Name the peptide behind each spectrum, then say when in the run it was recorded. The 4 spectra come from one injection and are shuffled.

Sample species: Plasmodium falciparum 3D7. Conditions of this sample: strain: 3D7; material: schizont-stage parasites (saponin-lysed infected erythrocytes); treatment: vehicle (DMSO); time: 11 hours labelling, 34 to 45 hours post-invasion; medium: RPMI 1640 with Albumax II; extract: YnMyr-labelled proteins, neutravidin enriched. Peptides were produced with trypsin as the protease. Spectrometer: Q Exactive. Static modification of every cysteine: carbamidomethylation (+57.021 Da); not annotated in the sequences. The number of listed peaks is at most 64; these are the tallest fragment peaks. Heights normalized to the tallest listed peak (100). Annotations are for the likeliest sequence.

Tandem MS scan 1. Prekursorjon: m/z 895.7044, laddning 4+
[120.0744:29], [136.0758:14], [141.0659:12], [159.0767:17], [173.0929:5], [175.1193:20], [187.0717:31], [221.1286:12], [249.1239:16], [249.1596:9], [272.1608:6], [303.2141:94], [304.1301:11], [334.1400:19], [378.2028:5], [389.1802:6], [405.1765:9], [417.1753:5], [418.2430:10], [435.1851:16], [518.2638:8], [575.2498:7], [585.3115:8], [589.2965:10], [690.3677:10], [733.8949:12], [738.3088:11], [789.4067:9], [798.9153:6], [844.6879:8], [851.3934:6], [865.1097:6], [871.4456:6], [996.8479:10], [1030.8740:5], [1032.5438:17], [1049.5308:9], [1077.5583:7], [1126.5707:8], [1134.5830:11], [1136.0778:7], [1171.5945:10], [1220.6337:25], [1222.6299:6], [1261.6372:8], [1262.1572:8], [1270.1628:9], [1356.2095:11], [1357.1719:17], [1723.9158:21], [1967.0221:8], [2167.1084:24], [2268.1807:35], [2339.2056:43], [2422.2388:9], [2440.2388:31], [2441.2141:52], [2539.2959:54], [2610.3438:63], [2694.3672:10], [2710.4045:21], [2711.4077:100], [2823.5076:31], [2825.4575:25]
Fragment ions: y(25) (2711.4077), y(2) (303.2141), y(24) (2610.3438), y(23) (2539.2959), y(21) (2339.2056), y(20) (2268.1807), b(2) (187.0717), y(22) (2440.2388), y(22)^2+ (1220.6337), y(19) (2167.1084), y(15) (1723.9158), y(1) (175.1193), b(3) (334.1400), y(9) (1032.5438), a(2) (159.0767), b(4) (435.1851), internal-FT (249.1239), Y immonium (136.0758), internal-FT-CO (221.1286), y(13)^2+ (733.8949), y(20)^2+ (1134.5830), b(7)-H2O (738.3088), y(25)^2+ (1356.2095), y(3) (418.2430), y(12)^2+ (690.3677), y(25)-NH3 (2694.3672), y(23)^2+ (1270.1628), y(22)-H2O (2422.2388), y(14)-H2O^2+ (789.4067), y(10)^2+ (585.3115), y(23)-NH3^2+ (1261.6372), b(6)-H2O (575.2498), internal-TAV (272.1608), b(8)-H2O (851.3934), internal-TYI (378.2028), b(4)-H2O (417.1753), internal-TA (173.0929)
Candidate peptides:
#1 GEFTGTYITAVTATSNEIKESPLHGTQNTIN[Deamidated]KR	secure
Elution time: 81.5 minutes

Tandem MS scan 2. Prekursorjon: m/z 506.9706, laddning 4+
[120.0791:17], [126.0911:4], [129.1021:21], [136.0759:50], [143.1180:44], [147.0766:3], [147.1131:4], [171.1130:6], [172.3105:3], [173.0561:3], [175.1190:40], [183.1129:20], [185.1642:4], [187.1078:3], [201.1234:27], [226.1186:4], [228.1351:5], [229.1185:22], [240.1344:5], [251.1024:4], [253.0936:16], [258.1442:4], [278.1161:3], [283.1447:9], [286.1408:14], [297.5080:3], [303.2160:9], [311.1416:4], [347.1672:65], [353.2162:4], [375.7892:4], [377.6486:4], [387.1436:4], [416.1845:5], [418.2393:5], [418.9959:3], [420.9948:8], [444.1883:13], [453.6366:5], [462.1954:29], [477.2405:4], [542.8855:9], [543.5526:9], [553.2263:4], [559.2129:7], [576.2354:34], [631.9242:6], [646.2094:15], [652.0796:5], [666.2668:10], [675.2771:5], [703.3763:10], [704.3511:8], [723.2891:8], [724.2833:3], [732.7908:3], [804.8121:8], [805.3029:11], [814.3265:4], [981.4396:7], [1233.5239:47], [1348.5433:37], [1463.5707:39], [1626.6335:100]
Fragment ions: y(13) (1626.6335), y(3) (347.1672), Y immonium (136.0759), y(10) (1233.5239), internal-GI-CO (143.1180), y(1) (175.1190), y(12) (1463.5707), y(11) (1348.5433), y(5) (576.2354), y(4) (462.1954), a(2) (201.1234), b(2) (229.1185), internal-DH (253.0936), b(3) (286.1408), y(4)-H2O (444.1883), y(13)-NH3^2+ (805.3029), y(11)-NH3^2+ (666.2668), y(13)^3+ (542.8855), y(12)-H2O^2+ (723.2891), y(13)-H2O^2+ (804.8121), y(5)-NH3 (559.2129), y(8) (981.4396), internal-GI (171.1130), a(3) (258.1442), internal-YN (278.1161), internal-DG (173.0561)
Candidate peptides:
#1 IDGIYDDHDYNKNN[Deamidated]GDR	secure
Elution time: 30.0 minutes

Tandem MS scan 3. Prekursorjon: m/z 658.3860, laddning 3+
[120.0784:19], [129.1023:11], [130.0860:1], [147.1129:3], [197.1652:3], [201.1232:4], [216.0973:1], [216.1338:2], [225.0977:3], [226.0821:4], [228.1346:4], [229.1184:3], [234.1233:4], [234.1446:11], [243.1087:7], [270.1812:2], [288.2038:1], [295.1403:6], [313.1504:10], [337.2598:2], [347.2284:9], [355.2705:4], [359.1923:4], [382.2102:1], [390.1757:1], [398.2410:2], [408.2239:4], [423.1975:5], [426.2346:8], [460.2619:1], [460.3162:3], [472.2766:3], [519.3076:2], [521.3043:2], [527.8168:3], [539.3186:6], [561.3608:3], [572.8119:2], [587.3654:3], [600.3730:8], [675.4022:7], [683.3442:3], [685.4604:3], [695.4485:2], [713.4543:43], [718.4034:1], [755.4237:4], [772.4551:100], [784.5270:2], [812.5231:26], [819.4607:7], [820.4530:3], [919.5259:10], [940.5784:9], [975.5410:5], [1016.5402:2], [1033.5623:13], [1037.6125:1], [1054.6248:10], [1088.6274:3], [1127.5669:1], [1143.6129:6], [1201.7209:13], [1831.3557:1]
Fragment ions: y(7) (772.4551), b(7) (713.4543), b(8) (812.5231), F immonium (120.0784), y(9) (1033.5623), y(2) (234.1446), y(1)-H2O (129.1023), y(8) (919.5259), b(10) (1054.6248), internal-PNT (313.1504), y(3) (347.2284), b(9) (940.5784), internal-PNTI (426.2346), b(6) (600.3730), internal-QN (243.1087), y(6) (675.4022), internal-PNT-H2O (295.1403), y(10)-H2O (1143.6129), internal-PNTII (539.3186), y(7)-NH3 (755.4237), internal-LS (201.1232), internal-VQ (228.1346), internal-LSTG (359.1923), b(3) (355.2705), a(7) (685.4604), y(5) (561.3608), y(1) (147.1129), b(10)^2+ (527.8168), y(4) (460.3162), internal-GLVQ (398.2410), b(7)-H2O (695.4485), y(9)-NH3 (1016.5402), b(3)-H2O (337.2598), y(2)-H2O (216.1338), b(10)-NH3^2+ (519.3076), internal-GLV (270.1812), a(8) (784.5270), y(1)-NH3 (130.0860), internal-NT (216.0973), y(8)^2+ (460.2619), internal-QNF (390.1757)
Candidate peptides:
#1 KLLSTGLVQNFPNTIISK	secure
Elution time: 77.6 minutes

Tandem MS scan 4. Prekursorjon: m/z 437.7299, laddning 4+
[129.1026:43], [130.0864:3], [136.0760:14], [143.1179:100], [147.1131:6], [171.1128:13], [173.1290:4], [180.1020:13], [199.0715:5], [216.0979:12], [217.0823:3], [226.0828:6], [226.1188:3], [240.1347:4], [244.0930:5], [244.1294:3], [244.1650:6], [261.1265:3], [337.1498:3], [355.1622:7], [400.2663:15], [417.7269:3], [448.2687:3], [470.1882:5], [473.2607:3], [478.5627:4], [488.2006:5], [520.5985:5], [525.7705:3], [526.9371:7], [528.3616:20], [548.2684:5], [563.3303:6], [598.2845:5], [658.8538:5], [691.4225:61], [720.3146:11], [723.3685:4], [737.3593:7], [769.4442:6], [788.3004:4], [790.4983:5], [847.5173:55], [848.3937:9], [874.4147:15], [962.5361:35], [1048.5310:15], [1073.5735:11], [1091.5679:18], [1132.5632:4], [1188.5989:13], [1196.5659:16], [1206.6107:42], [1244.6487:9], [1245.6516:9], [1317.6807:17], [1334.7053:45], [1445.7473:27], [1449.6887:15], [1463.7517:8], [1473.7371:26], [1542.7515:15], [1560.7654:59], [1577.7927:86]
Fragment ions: a(2) (143.1179), y(13) (1577.7927), y(5) (691.4225), y(13)-NH3 (1560.7654), y(7) (847.5173), y(11) (1334.7053), y(1)-H2O (129.1026), y(10) (1206.6107), y(8) (962.5361), y(12)-H2O (1445.7473), y(4) (528.3616), y(11)-NH3 (1317.6807), y(3) (400.2663), Y immonium (136.0760), y(10)-H2O (1188.5989), b(2) (171.1128), internal-NE-CO (216.0979), y(9)-H2O (1073.5735), y(12) (1463.7517), internal-NE-H2O (226.0828), y(2) (244.1650), y(1) (147.1131), y(6) (790.4983), internal-NE (244.0930), y(11)-H2O^2+ (658.8538), internal-KDEN[Deamidated] (488.2006), y(12)-H2O^2+ (723.3685), internal-KD (244.1294), y(1)-NH3 (130.0864), y(8)-NH3^2+ (473.2607), internal-YKR (448.2687)
Candidate peptides:
#1 GINEKDEN[Deamidated]GVYKRPK	secure
Elution time: 16.1 minutes